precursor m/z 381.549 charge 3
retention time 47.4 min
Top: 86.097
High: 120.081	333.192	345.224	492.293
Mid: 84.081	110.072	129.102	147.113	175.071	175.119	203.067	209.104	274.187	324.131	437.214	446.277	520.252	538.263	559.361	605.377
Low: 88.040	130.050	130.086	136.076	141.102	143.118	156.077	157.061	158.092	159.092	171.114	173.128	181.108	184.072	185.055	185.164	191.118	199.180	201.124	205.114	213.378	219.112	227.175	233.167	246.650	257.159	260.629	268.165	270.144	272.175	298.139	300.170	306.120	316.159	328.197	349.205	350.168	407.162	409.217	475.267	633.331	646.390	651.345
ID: HADITLFAVR
Conf.: 0.99
Molecular formula: C52H83N15O14 | Calculated mass: 1141.6244 Da | Cleavages seen: 8 of 9 | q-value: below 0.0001 | Measured neutral mass: 1141.625 Da | Residues the ladder does not order: H1-A2
Assignments: 86.097 imm. L/I, 88.040 imm. D, 110.072 imm. H, 120.081 imm. F, 143.118 int. AV-28, 158.092 y1-17, 171.114 int. AV, 175.119 y1, 181.108 a2, 209.104 b2, 219.112 b4^2, 246.650 y4^2, 257.159 y2-17, 260.629 b5-18^2, 274.187 y2, 306.120 b3-18, 324.131 b3, 328.197 y3-17, 345.224 y3, 409.217 a4, 437.214 b4, 475.267 y4-17, 492.293 y4, 520.252 b5-18, 538.263 b5, 605.377 y5, 633.331 b6-18, 651.345 b6

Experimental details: Biological source: Maribacter sp. MAR_2009_72. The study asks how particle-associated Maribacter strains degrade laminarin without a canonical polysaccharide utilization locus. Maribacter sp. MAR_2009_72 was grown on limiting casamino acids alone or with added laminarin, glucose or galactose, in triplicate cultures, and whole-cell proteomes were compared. Conditions of this sample: strain: MAR_2009_72 (DSM 29384); material: cells; medium: HaHa_100V with 0.3 g/L casamino acids; treatment: galactose; dose: 2 g/L; time: harvest at OD600 0.25. Protease: trypsin. For these measurements the instrument was Q Exactive HF and fragmentation was done by HCD.